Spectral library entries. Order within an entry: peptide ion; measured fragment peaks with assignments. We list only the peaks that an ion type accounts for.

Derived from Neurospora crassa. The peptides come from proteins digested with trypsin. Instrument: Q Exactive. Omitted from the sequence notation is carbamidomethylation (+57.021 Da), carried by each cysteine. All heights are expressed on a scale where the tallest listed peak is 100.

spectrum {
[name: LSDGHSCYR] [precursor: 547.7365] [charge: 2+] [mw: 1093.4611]
ProductMz | norm. int. | label
:-: | :-: | :-:
585.25 | 100 | y4
110.07 | 47 | Imm-H
779.33 | 46 | y6
175.12 | 38 | y1
894.35 | 25 | y7
491.20 | 24 | y8^2
361.66 | 24 | y5^2
981.38 | 23 | y8
173.13 | 21 | a2
498.21 | 20 | y3
390.17 | 20 | y6^2
722.30 | 19 | y5
352.65 | 17 | y5-18^2
195.09 | 15 | internal GH
136.08 | 14 | Imm-Y
447.68 | 13 | y7^2
381.16 | 11 | y6-18^2
201.12 | 11 | b2
321.16 | 10 | y2-17
167.09 | 10 | internal GH-28
338.18 | 9 | y2
397.15 | 8 | internal SDGH
158.09 | 8 | y1-17
310.11 | 7 | internal DGH
183.11 | 6 | b2-18
203.07 | 6 | internal SD
438.67 | 6 | y7-18^2
567.23 | 6 | y4-18
282.12 | 5 | internal GHS
568.22 | 5 | y4-17
264.11 | 5 | internal GHS-18
112.09 | 4 | Imm-R-17
248.07 | 4 | internal SC
225.10 | 4 | internal HS
}
ID confidence: very high, 99%

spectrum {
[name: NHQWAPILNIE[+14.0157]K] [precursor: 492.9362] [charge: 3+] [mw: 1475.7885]
ProductMz | norm. int. | label
:-: | :-: | :-:
252.11 | 100 | b2
380.17 | 67 | b3
147.11 | 46 | y1
129.10 | 45 | y1-18
630.38 | 43 | y5
438.27 | 40 | internal PILN
637.28 | 37 | b5
341.22 | 31 | internal ILN
235.08 | 31 | b2-17
130.09 | 30 | y1-17
840.52 | 29 | y7
159.09 | 27 | Imm-W
290.17 | 26 | y2
566.25 | 26 | b4
517.30 | 22 | y4
110.07 | 22 | Imm-H
272.16 | 19 | y2-18
363.14 | 18 | b3-17
743.47 | 17 | y6
403.26 | 16 | y3
551.35 | 15 | internal PILNI
324.23 | 13 | internal PIL
362.16 | 12 | b3-18
101.07 | 10 | Imm-Q
620.26 | 9 | b5-17
371.19 | 9 | internal NIE[+14.0157]
538.25 | 8 | a4
}
ID confidence: high, 90%

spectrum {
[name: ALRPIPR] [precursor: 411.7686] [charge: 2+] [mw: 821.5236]
ProductMz | norm. int. | label
:-: | :-: | :-:
482.31 | 100 | y4
175.12 | 68 | y1
157.13 | 56 | a2
523.37 | 39 | a5
255.15 | 39 | y2-17
112.09 | 34 | Imm-R-17
551.37 | 30 | b5
272.17 | 26 | y2
158.09 | 26 | y1-17
341.23 | 23 | b3
621.38 | 20 | y5-17
185.13 | 19 | b2
311.20 | 12 | y5-17^2
183.15 | 7 | internal PI-28
157.11 | 7 | y1-18
211.15 | 6 | internal PI
313.24 | 6 | a3
319.71 | 6 | y5^2
734.47 | 5 | y6-17
}
ID confidence: high, 85%

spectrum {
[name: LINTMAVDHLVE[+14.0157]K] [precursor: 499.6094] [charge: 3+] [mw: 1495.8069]
ProductMz | norm. int. | label
:-: | :-: | :-:
129.10 | 100 | y1-18
199.18 | 73 | a2
147.11 | 37 | y1
130.09 | 27 | y1-17
110.07 | 22 | Imm-H
104.05 | 19 | Imm-M
924.52 | 14 | y8
465.25 | 14 | internal VDHL
272.16 | 12 | y2-18
227.18 | 11 | b2
639.39 | 10 | y5
366.18 | 9 | internal DHL
853.48 | 9 | y7
754.41 | 8 | y6
352.16 | 7 | internal VDH
502.33 | 7 | y4
290.17 | 6 | y2
389.24 | 6 | y3
423.20 | 6 | internal AVDH
}
ID confidence: high, 90%

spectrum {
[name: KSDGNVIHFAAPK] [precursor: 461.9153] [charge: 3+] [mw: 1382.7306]
ProductMz | norm. int. | label
:-: | :-: | :-:
129.10 | 100 | y1-18
110.07 | 54 | Imm-H
147.11 | 35 | y1
244.17 | 32 | y2
120.08 | 29 | Imm-F
130.09 | 24 | y1-17
427.21 | 13 | internal HFAA
199.11 | 11 | b2-17
426.22 | 9 | b8^2
670.36 | 8 | y6
226.16 | 8 | y2-18
533.31 | 8 | y5
485.20 | 7 | b5-17
315.20 | 6 | y3
356.17 | 6 | internal HFA
601.29 | 5 | b6
101.11 | 5 | a1
714.38 | 5 | b7
}
ID confidence: very high, 99%